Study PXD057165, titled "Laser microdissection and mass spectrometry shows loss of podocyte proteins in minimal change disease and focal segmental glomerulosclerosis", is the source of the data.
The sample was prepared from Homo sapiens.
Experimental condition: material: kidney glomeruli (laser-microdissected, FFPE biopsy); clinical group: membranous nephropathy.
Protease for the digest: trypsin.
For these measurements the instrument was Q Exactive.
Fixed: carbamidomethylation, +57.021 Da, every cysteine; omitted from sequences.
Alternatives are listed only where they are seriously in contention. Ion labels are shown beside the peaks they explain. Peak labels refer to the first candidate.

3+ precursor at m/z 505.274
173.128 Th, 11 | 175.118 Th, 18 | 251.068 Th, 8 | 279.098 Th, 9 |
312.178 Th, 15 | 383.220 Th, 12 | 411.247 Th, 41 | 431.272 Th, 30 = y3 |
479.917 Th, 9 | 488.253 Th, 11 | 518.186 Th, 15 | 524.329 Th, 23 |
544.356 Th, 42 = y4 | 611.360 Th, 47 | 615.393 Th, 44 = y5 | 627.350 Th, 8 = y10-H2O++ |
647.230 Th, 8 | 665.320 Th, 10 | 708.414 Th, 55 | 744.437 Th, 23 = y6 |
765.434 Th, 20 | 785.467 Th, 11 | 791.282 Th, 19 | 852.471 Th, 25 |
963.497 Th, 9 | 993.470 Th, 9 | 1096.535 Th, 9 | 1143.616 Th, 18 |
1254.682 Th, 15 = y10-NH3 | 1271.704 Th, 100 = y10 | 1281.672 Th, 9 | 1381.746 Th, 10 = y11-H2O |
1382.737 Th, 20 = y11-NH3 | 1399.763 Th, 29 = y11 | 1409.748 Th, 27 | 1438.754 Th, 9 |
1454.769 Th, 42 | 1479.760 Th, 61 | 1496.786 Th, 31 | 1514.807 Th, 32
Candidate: NQERLEEALQRK, high, 99%
Share of listed intensity explained: 34%
Bond coverage: 6 of 11
From protein: Laminin subunit alpha-5 (LAMA5, O15230)
Location: 2405-2416
Precursor neutral mass: 1512.800 Da
Residues whose order the peaks leave open: E3-E6, Q10-K12